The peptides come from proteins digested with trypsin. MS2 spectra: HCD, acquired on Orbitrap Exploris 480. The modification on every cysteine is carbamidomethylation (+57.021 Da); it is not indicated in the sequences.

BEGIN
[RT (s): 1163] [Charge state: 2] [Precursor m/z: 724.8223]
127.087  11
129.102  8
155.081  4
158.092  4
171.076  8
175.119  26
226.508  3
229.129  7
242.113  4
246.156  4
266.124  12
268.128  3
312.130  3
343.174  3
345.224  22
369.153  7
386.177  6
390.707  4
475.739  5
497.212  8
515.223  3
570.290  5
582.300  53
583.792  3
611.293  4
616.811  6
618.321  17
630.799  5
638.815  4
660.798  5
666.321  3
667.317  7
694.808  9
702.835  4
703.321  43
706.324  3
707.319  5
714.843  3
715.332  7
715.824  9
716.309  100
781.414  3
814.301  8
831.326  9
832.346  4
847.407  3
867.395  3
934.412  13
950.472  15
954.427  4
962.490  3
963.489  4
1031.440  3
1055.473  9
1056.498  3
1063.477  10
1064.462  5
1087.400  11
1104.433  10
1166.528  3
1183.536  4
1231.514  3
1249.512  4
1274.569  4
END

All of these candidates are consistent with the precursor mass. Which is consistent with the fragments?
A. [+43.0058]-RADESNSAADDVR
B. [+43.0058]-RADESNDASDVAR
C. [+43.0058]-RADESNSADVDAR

Candidate B.

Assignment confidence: 90%
Identified fragments: 158.09 is y1-NH3 | 175.12 is y1 | 229.13 is y2-NH3 | 246.16 is y2 | 345.22 is y3 | 369.15 is b3-NH3 | 386.18 is b3 | 497.21 is b4-H2O | 515.22 is b4 | 618.32 is y6 | 715.33 is y7-H2O | 715.82 is precursor-H2O^2 | 716.31 is b6 | 814.30 is b7-NH3 | 831.33 is b7 | 847.41 is y8 | 934.41 is y9 | 1063.48 is y10 | 1087.40 is b10-NH3 | 1104.43 is b10 | 1231.51 is y12-H2O | 1249.51 is y12